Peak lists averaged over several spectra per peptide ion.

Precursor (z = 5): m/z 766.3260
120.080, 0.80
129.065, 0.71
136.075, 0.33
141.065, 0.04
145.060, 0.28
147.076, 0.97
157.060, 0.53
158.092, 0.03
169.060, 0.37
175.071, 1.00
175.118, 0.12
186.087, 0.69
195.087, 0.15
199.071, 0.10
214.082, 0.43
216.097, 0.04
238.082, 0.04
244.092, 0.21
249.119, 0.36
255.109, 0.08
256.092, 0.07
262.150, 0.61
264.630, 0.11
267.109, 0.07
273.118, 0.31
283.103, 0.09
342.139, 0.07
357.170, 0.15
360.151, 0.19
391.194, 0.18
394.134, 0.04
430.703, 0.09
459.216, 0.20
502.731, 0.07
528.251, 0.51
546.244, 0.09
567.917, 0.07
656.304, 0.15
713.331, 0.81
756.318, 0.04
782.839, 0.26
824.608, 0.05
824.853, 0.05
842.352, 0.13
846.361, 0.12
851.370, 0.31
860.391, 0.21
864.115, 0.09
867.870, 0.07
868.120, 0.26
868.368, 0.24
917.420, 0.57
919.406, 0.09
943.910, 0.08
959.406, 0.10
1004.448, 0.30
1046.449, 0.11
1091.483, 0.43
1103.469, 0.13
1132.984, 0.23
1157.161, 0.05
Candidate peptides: {"SSGQSSSFGQHGSGSGQSSGFGQHGSGSGQSSGFGQHESR": "90%"}
Formula: C152H223N55O63 | Theoretical neutral mass: 3826.5937 Da | Explained intensity: 75% | Bond coverage: 17 of 39 | Protein: Filaggrin-2 (FLG2, Q5D862) | Residues: 725-764 | Taxon: Homo sapiens
Marked peaks: y1 +R 175.118, y2 +S 262.150, y3 +E 391.194, y4 +H 528.251, y4++ 264.630, y5 +Q 656.304, y6 +G 713.331, y6++ 357.170, y7 +F 860.391, y7++ 430.703, y8 +G 917.420, y8++ 459.216, y9 +S 1004.448, y9++ 502.731, y10 +S 1091.483, y10++ 546.244, y16++ 782.839, y17++ +H 851.370, y17+++ 567.917, y19++ +GQ 943.910, y23++ 1132.984, y26+++ +SGQ 846.361, b2 +SS 175.071, b4 +GQ 360.151, y1-NH3 158.092, b2-H2O 157.060, b3-H2O 214.082, b4-H2O 342.139, a2 147.076, internal SG 145.060, internal GQ 186.087, internal HG 195.087, internal QS 216.097, internal SGQ-H2O 255.109, internal HE 267.109, internal SGQ 273.118, immonium F 120.080

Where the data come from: The sample derives from Homo sapiens. The method of fragmentation was HCD.